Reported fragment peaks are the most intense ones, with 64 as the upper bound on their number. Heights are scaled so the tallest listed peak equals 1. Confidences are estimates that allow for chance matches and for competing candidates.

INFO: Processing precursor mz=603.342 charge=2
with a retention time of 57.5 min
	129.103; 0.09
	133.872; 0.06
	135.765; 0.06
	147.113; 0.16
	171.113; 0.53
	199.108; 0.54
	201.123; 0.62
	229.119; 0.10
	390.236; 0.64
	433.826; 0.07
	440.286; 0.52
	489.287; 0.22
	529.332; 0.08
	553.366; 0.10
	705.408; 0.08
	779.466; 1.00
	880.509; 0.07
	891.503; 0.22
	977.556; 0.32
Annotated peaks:
- y1, 147.113
- y4, 440.286
- y5, 553.366
- y7, 779.466
- y7^2, 390.236
- y8, 880.509
- y9, 977.556
- y9^2, 489.287
- b2, 229.119
- y1-H2O, 129.103
- a2, 201.123
- internal PT-CO, 171.113
- internal PT, 199.108
Putative peptide: DLPTPELPPVK
Assignment confidence: very high
Modified residues: none
Calculated monoisotopic mass: 1204.6703 Da
Intensity explained: 89%
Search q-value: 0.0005
From protein: DNA, SC023 (AO090023000603, Q2UH34)
Protein positions: 103-113
Order not fixed by the main ion series: D1-L2, P5-E6, P8-V10

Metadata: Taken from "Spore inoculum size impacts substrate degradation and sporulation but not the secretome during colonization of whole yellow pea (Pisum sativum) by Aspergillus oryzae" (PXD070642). The study's record names Lathyrus oleraceus and Aspergillus oryzae RIB40. Sample details: material: aqueous extract of colonized pea; time: 7 days; medium: whole yellow pea (solid-state fermentation). The proteins had been digested by trypsin. Data acquired on Orbitrap Exploris 480.